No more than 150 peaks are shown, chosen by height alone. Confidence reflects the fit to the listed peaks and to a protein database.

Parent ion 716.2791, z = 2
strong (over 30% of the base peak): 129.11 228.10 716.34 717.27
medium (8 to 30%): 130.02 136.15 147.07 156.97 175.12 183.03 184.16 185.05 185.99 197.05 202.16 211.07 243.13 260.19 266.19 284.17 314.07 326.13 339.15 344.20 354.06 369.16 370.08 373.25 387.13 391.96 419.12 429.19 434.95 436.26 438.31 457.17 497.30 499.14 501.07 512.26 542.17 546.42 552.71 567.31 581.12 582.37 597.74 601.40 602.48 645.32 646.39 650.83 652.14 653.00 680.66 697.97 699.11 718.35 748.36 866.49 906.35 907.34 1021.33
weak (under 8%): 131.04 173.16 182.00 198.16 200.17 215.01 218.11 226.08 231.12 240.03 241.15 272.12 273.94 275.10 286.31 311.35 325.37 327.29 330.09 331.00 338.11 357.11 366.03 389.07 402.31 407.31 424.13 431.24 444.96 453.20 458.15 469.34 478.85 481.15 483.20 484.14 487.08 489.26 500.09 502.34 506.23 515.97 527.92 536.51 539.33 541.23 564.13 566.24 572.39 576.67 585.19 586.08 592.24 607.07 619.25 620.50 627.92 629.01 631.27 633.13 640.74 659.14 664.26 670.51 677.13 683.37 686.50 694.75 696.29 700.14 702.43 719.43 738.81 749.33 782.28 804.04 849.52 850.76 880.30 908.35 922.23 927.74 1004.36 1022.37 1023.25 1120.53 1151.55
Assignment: none found
Precursor neutral mass: 1430.544 Da

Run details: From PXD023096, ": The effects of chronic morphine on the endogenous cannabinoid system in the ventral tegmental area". This one is from Rattus norvegicus. Experimental condition: strain: Sprague Dawley; material: ventral tegmental area tissue; extract: RIPA lysate, SDS-PAGE in-gel trypsin digest. These spectra were measured on Orbitrap Fusion Lumos. Expect fragment mass errors of up to 0.5 m/z.